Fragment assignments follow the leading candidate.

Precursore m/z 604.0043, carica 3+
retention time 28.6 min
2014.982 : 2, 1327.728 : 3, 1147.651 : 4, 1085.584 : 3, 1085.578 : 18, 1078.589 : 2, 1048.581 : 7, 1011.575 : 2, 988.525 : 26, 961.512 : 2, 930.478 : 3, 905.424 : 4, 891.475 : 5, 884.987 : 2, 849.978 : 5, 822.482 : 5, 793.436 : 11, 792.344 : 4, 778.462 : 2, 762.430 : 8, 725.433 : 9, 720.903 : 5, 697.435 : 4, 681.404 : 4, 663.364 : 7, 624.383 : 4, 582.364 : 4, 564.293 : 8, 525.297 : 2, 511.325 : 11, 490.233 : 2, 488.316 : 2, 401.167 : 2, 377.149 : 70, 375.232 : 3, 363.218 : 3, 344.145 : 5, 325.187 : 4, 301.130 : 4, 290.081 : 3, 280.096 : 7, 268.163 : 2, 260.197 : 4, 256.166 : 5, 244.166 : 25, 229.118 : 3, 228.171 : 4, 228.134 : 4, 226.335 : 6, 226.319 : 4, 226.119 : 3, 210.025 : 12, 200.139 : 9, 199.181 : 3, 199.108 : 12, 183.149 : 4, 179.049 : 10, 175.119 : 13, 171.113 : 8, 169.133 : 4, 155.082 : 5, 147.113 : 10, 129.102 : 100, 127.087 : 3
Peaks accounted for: 175.119 y1 +R, 564.293 y4 +C[Carbamidomethyl]TK, 663.364 y5 +V, 762.430 y6 +V, 891.475 y7 +E, 988.525 y8 +P, 1085.578 y9 +P, 624.383 b5, 725.433 b6 +T, 363.218 b6 2+, 822.482 b7 +P, 1048.581 b9 +PE, 1147.651 b10 +V, 697.435 a6
Peptide: KRPLETPPEVVC[Carbamidomethyl]TKR (99%)
Calculated mass: 1808.9931 Da
Backbone bonds with an ion: 8 of 14
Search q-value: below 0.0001
Precursor neutral mass: 1808.991 Da

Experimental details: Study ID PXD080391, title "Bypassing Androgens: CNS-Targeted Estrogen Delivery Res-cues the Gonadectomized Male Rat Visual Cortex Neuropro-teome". Source species: Rattus norvegicus. Recorded for this sample: strain: Brown Norway; material: visual cortex. Protease: trypsin. These spectra were measured on Orbitrap Exploris 480.